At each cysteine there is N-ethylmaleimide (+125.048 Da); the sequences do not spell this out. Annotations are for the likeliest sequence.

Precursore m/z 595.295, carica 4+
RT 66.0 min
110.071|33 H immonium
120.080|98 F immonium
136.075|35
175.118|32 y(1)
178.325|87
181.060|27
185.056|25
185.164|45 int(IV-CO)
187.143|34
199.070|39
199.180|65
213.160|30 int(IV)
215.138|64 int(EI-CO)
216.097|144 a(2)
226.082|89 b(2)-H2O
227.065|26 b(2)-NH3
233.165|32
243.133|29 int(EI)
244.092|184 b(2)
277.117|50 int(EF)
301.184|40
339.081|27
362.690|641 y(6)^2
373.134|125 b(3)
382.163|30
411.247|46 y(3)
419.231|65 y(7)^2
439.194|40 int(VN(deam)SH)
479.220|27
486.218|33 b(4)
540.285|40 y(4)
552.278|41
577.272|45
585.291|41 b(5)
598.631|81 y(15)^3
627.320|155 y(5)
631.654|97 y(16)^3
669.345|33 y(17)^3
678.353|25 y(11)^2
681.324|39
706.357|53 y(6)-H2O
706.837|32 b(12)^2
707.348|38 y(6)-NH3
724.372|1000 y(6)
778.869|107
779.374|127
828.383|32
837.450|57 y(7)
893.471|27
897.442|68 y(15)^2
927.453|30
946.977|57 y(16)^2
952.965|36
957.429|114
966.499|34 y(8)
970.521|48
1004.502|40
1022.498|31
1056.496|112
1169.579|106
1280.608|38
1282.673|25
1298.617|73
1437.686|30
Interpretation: NEEIVN(deam)SHVIEFEIPSEHVR
Conf.: 0.90
Other candidates: -
Calculated mass: 2377.1550 Da
Explained intensity: 70%
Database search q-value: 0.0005
Observed mass: 2377.151 Da
Stretches of unproven order: N1-E2, N6-V9, I10-F12, H18-V19

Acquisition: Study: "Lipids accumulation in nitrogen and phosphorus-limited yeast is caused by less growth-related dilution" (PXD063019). The study covers Yarrowia lipolytica and Rhodotorula toruloides. Proteins were subjected to digestion with trypsin. Fragmentation was carried out by HCD.